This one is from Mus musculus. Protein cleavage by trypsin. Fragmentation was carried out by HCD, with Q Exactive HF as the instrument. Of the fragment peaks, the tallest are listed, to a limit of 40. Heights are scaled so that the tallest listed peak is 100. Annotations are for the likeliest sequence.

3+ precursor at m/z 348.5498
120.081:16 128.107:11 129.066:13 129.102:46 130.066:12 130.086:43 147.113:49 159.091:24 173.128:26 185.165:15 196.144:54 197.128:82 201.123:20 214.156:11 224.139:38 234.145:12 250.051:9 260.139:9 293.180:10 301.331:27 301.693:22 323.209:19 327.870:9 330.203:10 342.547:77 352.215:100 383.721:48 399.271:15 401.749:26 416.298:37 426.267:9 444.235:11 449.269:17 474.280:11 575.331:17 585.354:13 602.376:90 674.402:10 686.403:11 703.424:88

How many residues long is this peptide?
It has 8 residues.

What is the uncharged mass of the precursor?
Multiplying (m/z − 1.00728) by 3 gives a neutral mass of 1042.628 Da.

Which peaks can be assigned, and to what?
147.113 y1, 416.298 y3, 602.376 y4, 301.693 y4++, 703.424 y5, 352.215 y5++, 401.749 y6++, 449.269 b7++, 129.102 y1-H2O, 130.086 y1-NH3, 399.271 y3-NH3, 585.354 y4-NH3, 293.180 y4-NH3++, 686.403 y5-NH3, 224.139 b2-H2O, 323.209 b3-H2O, 383.721 b6-H2O++, 214.156 a2, 342.547 p-H2O+++, 173.128 internal-VT-CO, 201.123 internal-VT, 444.235 internal-TWR, 159.091 W immonium

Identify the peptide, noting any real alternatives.
QLVTWRLK
Chance of being right: 0.99

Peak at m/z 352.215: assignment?
At m/z 352.215 the ion is y5++, which denotes the last 5 residues (TWRLK), charge 2+.